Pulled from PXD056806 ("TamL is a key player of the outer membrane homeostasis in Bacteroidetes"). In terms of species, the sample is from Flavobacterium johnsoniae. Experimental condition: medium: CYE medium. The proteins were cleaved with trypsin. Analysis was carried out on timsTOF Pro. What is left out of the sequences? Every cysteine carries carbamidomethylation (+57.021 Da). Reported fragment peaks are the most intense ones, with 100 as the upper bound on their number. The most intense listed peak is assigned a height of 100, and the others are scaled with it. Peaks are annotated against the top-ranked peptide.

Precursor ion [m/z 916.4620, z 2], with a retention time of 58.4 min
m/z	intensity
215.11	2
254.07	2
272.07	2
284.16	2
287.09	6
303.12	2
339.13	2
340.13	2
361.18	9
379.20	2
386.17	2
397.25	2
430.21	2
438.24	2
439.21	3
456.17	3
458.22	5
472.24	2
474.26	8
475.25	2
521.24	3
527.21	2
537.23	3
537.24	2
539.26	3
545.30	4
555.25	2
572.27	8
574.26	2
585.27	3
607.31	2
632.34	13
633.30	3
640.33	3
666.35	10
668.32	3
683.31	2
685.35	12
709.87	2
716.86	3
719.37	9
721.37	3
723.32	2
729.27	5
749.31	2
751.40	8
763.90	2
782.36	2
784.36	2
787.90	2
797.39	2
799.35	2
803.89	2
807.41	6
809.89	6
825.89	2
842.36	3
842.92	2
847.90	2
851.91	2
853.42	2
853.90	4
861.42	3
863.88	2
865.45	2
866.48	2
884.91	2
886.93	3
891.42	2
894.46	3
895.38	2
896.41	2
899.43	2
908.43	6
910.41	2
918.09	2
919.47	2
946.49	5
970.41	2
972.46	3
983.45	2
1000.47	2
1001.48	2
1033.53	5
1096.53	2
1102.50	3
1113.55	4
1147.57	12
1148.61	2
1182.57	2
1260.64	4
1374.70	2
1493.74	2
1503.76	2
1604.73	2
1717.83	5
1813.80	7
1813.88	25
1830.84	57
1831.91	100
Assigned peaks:
mz,ion
1831.91,parent
632.34,y6
685.35,b6
1147.57,y11
361.18,y3
719.37,y7
474.26,y4
572.27,b5
1033.53,y10
946.49,y9
458.22,b4
1260.64,y12
1113.55,b10
545.30,y5
668.32,b6-NH3
1374.70,y13
1001.48,b9 13C
1503.76,y14
1182.57,b11-H2O
1000.47,b9
782.36,b7-NH3
215.11,y2-NH3
1096.53,b10-NH3
983.45,b9-NH3
Match: TLNENINSNLSSAIEGR
Confidence: 0.99
Mods: none | Monoisotopic mass: 1830.9072 Da | Matched intensity: 44% | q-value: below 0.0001 | Taxon: Flavobacterium johnsoniae | Observed mass: 1830.909 Da